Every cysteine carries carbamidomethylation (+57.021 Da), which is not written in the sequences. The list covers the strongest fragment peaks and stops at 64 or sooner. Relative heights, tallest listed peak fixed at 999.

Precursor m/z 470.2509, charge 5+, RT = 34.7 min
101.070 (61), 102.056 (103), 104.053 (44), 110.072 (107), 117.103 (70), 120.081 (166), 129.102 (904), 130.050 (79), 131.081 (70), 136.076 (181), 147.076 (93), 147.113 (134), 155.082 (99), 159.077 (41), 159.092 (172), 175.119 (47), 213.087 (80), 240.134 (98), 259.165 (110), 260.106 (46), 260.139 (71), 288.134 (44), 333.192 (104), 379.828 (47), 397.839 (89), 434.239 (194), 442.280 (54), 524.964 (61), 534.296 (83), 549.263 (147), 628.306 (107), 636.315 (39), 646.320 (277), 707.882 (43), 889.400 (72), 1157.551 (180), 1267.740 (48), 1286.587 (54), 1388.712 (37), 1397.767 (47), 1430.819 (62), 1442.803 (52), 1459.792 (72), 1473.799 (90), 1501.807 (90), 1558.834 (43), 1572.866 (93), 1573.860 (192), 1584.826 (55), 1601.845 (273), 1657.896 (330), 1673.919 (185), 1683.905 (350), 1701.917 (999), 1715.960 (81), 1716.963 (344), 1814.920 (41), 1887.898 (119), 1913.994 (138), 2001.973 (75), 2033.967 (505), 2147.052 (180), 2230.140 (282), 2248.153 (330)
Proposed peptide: VCEKCEKKLGRVITPDTWK
Match probability: 99%
PTMs: only the fixed ones | Bond coverage: 9 of 18
Fragment annotation:
m/z 102.06: immonium E
m/z 129.10: y1-H2O
m/z 147.11: y1
m/z 159.09: immonium W
m/z 260.11: b2
m/z 333.19: y2
m/z 434.24: y3
m/z 534.30: b13+++
m/z 549.26: y4
m/z 628.31: y5-H2O
m/z 646.32: y5
m/z 1388.71: b11
m/z 1673.92: a14
m/z 1683.91: b14-H2O
m/z 1701.92: b14
m/z 1913.99: b16
m/z 2230.14: y18-H2O
m/z 2248.15: y18

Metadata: Sample source (organism): Mus musculus. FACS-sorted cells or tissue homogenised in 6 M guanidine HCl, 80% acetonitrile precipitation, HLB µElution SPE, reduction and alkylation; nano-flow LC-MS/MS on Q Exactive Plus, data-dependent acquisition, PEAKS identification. The peptides were analyzed without enzymatic digestion.